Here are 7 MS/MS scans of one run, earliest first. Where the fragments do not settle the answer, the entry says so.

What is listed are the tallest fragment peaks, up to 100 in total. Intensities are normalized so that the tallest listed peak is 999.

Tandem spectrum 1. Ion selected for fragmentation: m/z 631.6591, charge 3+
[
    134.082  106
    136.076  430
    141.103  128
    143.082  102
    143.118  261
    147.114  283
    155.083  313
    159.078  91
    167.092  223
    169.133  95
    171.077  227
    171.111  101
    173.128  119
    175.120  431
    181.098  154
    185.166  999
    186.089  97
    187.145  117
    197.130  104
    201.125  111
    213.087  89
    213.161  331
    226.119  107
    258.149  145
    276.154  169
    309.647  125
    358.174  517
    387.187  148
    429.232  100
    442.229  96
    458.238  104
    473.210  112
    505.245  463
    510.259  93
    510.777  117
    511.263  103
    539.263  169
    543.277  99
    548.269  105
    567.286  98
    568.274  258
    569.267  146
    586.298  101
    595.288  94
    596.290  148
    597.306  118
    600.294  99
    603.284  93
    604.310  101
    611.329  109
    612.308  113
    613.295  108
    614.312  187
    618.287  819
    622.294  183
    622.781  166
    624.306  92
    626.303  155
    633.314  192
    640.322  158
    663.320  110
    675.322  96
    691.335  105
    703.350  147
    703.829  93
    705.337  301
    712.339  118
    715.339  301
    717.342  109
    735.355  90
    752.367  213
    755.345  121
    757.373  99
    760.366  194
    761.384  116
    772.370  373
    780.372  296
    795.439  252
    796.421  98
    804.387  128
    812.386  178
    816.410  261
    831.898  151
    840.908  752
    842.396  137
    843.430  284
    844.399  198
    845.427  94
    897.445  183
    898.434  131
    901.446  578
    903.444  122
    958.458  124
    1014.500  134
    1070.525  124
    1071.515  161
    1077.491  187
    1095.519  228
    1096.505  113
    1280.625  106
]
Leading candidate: VLGSQEALH[+57.0215]PVHYEEK (likely)
Peak assignments:
mz,ion
136.076,immonium Y
147.114,y1
185.166,a2
213.161,b2
258.149,y2-18
276.154,y2
387.187,y3-18
442.229,internal QEAL
539.263,y8-18^2
548.269,y8^2
586.298,b11-17^2
596.290,y9-17^2
614.312,b6
640.322,y10^2
760.366,y12-17^2
804.387,y6
812.386,y13^2
831.898,y14-18^2
840.908,y14^2
897.445,y15^2
901.446,y7
1077.491,y8-18
1095.519,y8

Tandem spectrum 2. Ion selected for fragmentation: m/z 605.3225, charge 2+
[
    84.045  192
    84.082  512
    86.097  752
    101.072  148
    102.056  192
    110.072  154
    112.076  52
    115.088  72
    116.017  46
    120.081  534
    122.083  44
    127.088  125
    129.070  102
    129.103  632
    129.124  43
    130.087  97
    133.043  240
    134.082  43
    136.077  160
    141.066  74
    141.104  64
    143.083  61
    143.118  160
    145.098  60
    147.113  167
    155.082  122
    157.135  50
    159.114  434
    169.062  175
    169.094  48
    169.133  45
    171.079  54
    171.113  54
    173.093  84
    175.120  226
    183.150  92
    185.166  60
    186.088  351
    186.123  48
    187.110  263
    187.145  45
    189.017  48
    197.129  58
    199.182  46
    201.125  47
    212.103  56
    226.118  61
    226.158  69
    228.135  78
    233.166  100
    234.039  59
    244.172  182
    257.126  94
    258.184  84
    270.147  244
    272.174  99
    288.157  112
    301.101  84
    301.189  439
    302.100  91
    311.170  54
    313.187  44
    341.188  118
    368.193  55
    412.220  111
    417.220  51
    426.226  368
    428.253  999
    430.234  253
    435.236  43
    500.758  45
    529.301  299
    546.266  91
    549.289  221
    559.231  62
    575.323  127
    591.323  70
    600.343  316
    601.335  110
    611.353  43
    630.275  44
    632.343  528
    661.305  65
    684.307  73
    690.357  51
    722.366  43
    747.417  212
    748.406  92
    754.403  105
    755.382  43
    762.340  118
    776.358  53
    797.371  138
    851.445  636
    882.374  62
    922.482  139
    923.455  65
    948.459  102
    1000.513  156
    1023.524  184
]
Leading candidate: SVTAPYK[+27.9949]YPR (probable)
Peak assignments:
mz,ion
136.077,immonium Y
159.114,a2
169.094,b2-18
175.120,y1
187.110,b2
270.147,b3-18
272.174,y2
288.157,b3
341.188,b4-18
426.226,y6^2
435.236,y3
591.323,y4
754.403,y5
851.445,y6
922.482,y7
1023.524,y8

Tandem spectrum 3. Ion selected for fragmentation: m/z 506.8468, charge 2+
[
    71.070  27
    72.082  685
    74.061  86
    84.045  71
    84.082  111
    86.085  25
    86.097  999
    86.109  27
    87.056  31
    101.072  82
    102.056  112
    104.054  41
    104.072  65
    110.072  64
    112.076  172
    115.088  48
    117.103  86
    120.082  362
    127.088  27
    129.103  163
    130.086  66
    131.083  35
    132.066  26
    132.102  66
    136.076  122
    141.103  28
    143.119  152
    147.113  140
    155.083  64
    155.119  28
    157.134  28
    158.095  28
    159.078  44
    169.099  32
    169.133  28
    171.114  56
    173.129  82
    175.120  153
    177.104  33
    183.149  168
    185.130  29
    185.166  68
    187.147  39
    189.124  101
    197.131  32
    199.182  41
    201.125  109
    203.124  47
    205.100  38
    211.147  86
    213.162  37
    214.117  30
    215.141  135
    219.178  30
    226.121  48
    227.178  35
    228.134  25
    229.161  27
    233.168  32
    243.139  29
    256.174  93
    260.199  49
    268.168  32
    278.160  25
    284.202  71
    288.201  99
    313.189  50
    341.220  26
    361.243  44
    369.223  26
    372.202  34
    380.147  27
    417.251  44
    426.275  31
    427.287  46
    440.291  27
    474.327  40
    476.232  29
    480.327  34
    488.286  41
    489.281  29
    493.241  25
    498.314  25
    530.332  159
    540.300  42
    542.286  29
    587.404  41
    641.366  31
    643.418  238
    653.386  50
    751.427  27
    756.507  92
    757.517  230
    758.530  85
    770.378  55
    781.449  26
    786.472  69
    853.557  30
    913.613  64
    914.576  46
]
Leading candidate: VK[+27.9949]GLILTLK (likely); alternatively [+27.9949]-VKGLILTLK (unlikely)
Localization is not certain.
Peak assignments for the first candidate:
mz,ion
72.082,immonium V
74.061,immonium T
84.082,immonium K-17
86.097,immonium L/I
129.103,y1-18
130.086,y1-17
147.113,y1
260.199,y2
313.189,b3
361.243,y3
426.275,b4
440.291,internal K[+27.9949]GLI
474.327,y4
587.404,y5
757.517,y7
913.613,y8

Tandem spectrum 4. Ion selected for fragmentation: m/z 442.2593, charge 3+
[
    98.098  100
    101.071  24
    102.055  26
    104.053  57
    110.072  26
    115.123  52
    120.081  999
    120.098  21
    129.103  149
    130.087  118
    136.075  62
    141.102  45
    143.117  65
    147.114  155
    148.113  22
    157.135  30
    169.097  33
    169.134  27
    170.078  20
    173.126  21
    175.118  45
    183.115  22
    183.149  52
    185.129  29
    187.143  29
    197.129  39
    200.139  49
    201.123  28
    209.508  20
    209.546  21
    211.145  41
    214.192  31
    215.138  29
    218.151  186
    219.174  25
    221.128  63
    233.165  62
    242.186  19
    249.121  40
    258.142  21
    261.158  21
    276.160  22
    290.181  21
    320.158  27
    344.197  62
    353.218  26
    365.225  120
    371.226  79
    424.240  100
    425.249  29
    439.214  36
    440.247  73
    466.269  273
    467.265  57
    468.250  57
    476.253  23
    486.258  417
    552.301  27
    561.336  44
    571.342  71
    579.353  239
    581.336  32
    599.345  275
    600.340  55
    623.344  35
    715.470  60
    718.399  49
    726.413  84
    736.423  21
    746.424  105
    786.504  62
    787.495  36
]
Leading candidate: K[+14.0157]VEDLFLTFAK (likely); alternatively KVE[+14.0157]DLFLTFAK (unlikely)
Localization is not certain.
Peak assignments for the first candidate:
mz,ion
102.055,immonium E
115.123,a1
120.081,immonium F
129.103,y1-18
130.087,y1-17
147.114,y1
183.115,y3^2
187.143,internal LT-28
197.129,internal LT-18
200.139,y2-18
201.123,y2-17
214.192,a2
215.138,internal LT
218.151,y2
242.186,b2
290.181,y5^2
353.218,b3-18
365.225,y3
371.226,b3
466.269,y4
468.250,b4-18
486.258,b4
561.336,y5-18
579.353,y5
581.336,b5-18
599.345,b5
726.413,y6
746.424,b6

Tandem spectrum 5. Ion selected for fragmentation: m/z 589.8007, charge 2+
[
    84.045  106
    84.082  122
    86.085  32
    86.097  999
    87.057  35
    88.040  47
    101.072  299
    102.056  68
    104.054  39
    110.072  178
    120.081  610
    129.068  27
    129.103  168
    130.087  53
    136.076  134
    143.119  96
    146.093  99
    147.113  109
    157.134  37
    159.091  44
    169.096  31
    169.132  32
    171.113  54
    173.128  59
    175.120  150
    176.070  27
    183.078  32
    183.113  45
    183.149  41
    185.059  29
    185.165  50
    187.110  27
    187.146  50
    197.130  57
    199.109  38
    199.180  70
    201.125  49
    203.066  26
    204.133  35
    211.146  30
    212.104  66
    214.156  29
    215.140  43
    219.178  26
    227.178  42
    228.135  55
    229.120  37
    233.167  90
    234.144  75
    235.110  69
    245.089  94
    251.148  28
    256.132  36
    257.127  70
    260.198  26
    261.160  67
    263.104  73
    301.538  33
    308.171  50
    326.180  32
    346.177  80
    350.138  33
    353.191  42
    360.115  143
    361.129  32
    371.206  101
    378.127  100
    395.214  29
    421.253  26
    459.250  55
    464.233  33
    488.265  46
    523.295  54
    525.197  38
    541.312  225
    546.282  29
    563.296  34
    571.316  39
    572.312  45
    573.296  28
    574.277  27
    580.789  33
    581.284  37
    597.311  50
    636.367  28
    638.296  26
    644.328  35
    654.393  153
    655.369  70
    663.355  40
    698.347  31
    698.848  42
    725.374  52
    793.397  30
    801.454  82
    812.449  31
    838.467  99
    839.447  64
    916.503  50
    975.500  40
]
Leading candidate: [+27.9949]-FSDFLGLHSK (probable)
Peak assignments:
mz,ion
84.082,immonium K-17
86.097,immonium L/I
88.040,immonium D
110.072,immonium H
120.081,immonium F
129.103,y1-18
130.087,y1-17
143.119,internal LG-28
147.113,y1
171.113,internal LG
176.070,b1
203.066,internal SD
233.167,internal FL-28
234.144,y2
235.110,a2
245.089,b2-18
251.148,internal LH
261.160,internal FL
263.104,b2
308.171,internal GLH
350.138,a3
353.191,y3-18
360.115,b3-18
371.206,y3
378.127,b3
421.253,internal LGLH
523.295,y5-18
525.197,b4
541.312,y5
580.789,parent-18^2
581.284,parent-17^2
654.393,y6
801.454,y7
916.503,y8

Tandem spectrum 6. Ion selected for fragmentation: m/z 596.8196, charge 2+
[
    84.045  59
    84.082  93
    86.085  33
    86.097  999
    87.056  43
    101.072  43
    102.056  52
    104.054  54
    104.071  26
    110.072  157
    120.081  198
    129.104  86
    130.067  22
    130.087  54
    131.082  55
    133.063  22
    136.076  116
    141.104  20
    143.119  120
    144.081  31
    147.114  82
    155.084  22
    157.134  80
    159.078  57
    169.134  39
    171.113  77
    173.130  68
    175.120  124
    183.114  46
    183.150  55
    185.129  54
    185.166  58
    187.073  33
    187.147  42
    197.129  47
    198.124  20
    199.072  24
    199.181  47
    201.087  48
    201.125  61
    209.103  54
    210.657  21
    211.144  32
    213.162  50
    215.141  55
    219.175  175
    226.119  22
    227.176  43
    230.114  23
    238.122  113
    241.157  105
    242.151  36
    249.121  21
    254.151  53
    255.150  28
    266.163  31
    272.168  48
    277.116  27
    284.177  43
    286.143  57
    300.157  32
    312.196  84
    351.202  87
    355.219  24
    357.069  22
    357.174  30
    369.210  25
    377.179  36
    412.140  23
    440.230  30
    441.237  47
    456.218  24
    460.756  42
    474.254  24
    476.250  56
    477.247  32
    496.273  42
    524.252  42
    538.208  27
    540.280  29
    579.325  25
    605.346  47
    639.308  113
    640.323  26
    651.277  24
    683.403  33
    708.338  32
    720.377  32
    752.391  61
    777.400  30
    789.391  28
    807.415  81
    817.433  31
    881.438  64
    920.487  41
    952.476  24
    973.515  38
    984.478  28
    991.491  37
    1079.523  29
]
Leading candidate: [+27.9949]-VLAELYVSDR (likely)
Peak assignments:
mz,ion
84.045,immonium E-18
86.097,immonium L/I
102.056,immonium E
136.076,immonium Y
175.120,y1
213.162,a2
241.157,b2
312.196,b3
377.179,y3
441.237,b4
476.250,y4
639.308,y5
752.391,y6
881.438,y7
952.476,y8

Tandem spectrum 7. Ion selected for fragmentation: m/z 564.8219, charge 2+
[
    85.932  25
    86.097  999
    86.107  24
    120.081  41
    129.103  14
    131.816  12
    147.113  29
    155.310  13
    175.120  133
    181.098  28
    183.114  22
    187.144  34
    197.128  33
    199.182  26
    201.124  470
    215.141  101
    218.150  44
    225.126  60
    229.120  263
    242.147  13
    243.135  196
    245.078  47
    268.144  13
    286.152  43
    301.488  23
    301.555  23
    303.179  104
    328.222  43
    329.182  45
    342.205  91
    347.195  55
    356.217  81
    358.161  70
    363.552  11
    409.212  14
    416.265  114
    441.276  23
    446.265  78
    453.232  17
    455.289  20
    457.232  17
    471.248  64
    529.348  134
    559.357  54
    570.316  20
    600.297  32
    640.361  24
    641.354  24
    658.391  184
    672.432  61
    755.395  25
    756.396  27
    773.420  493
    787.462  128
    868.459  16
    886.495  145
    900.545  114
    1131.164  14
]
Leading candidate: [+27.9949]-TILDELIQR (probable)
Peak assignments:
mz,ion
86.097,immonium L/I
175.120,y1
201.124,internal LD-28
215.141,a2
225.126,b2-18
229.120,internal LD
243.135,b2
245.078,internal DE
286.152,y2-17
303.179,y2
328.222,a3
342.205,internal ILD
356.217,b3
358.161,internal LDE
416.265,y3
453.232,b4-18
471.248,b4
529.348,y4
600.297,b5
658.391,y5
756.396,y6-17
773.420,y6
886.495,y7

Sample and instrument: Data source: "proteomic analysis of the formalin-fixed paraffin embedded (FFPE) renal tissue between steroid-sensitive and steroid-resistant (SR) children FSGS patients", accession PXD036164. Sampled organism(s): Homo sapiens. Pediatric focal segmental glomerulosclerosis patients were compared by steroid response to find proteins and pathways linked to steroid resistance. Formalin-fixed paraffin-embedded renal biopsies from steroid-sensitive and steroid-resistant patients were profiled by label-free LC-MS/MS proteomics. FFPE sections deparaffinized (xylene, ethanol series), lysed/reduced/alkylated at 99°C, trypsin digested, C18 desalted; EASY-nLC 1200 C18 75 min gradient on Q Exactive HF-X, DDA, HCD. Recorded for this sample: material: kidney biopsy, formalin-fixed paraffin-embedded; clinical group: focal segmental glomerulosclerosis (children). The protease used was trypsin. Peptide fragmentation: HCD.